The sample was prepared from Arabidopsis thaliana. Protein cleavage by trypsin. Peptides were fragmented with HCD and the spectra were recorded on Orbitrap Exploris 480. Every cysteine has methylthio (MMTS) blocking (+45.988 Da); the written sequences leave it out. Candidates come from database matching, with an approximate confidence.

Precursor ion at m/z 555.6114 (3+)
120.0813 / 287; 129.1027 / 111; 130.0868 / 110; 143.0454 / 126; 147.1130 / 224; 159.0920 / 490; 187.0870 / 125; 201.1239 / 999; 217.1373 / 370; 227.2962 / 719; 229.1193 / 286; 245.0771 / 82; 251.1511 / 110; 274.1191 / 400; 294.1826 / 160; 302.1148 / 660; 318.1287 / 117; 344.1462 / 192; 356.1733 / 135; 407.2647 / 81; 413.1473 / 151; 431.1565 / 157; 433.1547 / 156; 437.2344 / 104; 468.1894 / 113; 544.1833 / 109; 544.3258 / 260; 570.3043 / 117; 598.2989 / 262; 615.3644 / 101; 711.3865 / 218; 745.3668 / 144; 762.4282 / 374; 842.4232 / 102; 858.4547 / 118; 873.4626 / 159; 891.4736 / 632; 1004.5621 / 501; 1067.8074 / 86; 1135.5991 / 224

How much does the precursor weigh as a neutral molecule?
By the relation M = (m/z − 1.00728) × 3, M is 1663.812 Da.

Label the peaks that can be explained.
147.1130 = y1 +K, 294.1826 = y2 +F, 407.2647 = y3 +L, 544.3258 = y4 +H, 615.3644 = y5 +A, 762.4282 = y6 +F, 891.4736 = y7 +E, 1004.5621 = y8 +I, 1135.5991 = y9 +M, 229.1193 = b2 +VE, 344.1462 = b3 +D, 129.1027 = y1-H2O, 130.0868 = y1-NH3, 873.4626 = y7-H2O, 437.2344 = y7-H2O(2+), 201.1239 = a2, 245.0771 = int ED, 251.1511 = int HL, 274.1191 = int DW-CO, 302.1148 = int DW, 318.1287 = int WM, 356.1733 = int FAH, 413.1473 = int EDW-H2O, 431.1565 = int EDW, 433.1547 = int DWM, 120.0813 = imm F, 159.0920 = imm W

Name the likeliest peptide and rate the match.
VEDWMIEFAHLFK
ID confidence: 99%